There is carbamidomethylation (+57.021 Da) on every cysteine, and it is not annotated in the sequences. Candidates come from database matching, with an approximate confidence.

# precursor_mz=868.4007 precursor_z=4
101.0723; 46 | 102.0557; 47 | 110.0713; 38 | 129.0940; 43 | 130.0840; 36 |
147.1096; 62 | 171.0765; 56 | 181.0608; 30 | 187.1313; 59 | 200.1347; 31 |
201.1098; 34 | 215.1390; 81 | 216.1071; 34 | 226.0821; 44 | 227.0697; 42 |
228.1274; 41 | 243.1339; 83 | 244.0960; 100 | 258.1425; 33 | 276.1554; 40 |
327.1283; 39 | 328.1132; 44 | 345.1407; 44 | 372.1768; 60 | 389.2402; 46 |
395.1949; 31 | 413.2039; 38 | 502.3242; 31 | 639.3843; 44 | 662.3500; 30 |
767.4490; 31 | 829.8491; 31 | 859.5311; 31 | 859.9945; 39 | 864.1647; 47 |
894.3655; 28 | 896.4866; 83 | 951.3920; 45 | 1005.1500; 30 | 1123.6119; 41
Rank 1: QDTLSSDATRNENEDENLDAENIEQHLLEK
Reliability: 90%
Modifications: none
Calculated monoisotopic mass: 3469.5717 Da
Precursor mass error: +0.6 ppm
Explained intensity: 63%
Species: Saccharomyces cerevisiae
Precursor neutral mass: 3469.574 Da
Order not fixed by the main ion series: Q1-D2, L4-D19, A20-E21, N22-I23, E29-K30
Assigned peaks: a1 101.0723, E immonium 102.0557, H immonium 110.0713, y1-NH3 130.0840, internal TL 215.1390, b2-H2O 226.0821, b2-NH3 227.0697, internal IE 243.1339, b2 244.0960, y2-H2O 258.1425, y2 276.1554, b3-H2O 327.1283, b3-NH3 328.1132, b3 345.1407, y3 389.2402, y4 502.3242, y5 639.3843, y11 2+ 662.3500, y6 767.4490, b15-H2O 2+ 829.8491, b16-H2O 2+ 894.3655, y7 896.4866, b17-H2O 2+ 951.3920, y9 1123.6119

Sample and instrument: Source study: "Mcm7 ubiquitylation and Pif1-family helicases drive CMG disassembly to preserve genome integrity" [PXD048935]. Sample from Saccharomyces cerevisiae. Experimental condition: strain: W303 background; material: cell extract immunoprecipitate; time: mid S-phase; extract: IgG immunoprecipitation, gel lane cut into 40 slices. Proteolytic enzyme: trypsin. Source instrument: Orbitrap Exploris 480.